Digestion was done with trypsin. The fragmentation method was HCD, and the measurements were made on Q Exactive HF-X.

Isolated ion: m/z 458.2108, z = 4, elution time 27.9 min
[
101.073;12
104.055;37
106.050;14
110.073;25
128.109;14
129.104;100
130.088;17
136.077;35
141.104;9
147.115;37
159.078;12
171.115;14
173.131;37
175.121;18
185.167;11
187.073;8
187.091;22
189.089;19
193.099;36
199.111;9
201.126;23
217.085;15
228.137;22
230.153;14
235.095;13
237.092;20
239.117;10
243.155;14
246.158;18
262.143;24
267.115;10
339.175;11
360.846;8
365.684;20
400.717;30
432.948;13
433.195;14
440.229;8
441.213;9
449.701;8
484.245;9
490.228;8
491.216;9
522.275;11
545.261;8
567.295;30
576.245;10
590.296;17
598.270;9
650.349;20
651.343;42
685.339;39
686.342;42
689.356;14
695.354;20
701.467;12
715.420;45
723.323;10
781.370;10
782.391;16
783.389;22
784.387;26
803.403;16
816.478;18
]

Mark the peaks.
147.115 -> y1 +K; 262.143 -> y2 +D; 189.089 -> y3²⁺ +D; 491.216 -> y4 +N; 490.228 -> y8²⁺; 360.846 -> y9³⁺ +T; 598.270 -> y10²⁺ +D; 723.323 -> y12²⁺ +SY; 432.948 -> y15⁴⁺ +PAD; 199.111 -> b2 +TP; 129.104 -> y1-H2O; 130.088 -> y1-NH3; 171.115 -> a2; 110.073 -> immonium H; 136.077 -> immonium Y; 433.195 -> y15⁴⁺ 13C

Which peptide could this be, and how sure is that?
* TPADSYDTHTHLNDDK	99%